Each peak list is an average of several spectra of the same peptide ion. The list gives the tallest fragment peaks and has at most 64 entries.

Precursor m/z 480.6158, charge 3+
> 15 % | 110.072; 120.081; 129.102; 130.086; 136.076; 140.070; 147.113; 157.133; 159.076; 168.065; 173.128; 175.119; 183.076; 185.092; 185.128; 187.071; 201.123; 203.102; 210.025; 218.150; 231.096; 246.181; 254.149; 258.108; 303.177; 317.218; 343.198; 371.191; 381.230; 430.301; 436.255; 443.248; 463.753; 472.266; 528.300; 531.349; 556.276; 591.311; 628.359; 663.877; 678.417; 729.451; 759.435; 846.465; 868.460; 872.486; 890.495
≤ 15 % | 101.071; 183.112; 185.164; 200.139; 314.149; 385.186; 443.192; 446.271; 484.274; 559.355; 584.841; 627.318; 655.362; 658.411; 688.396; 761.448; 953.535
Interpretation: IASIAVPLRSEQR
How sure: 99%
Mods: none; Molecular formula: C62H110N20O19; Theoretical neutral mass: 1438.8256 Da
Explained peaks: 101.071 (immonium Q); 157.133 (a2); 175.119 (y1); 185.128 (b2); 254.149 (b3-18); 303.177 (y2); 343.198 (internal-ASIA); 443.248 (y7^2+); 484.274 (y8-17^2+); 528.300 (y9^2+); 584.841 (y10^2+); 628.359 (y11^2+); 655.362 (y12-17^2+); 663.877 (y12^2+); 868.460 (y7-17)

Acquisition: Sample from Escherichia coli. The experiment used HCD for fragmentation.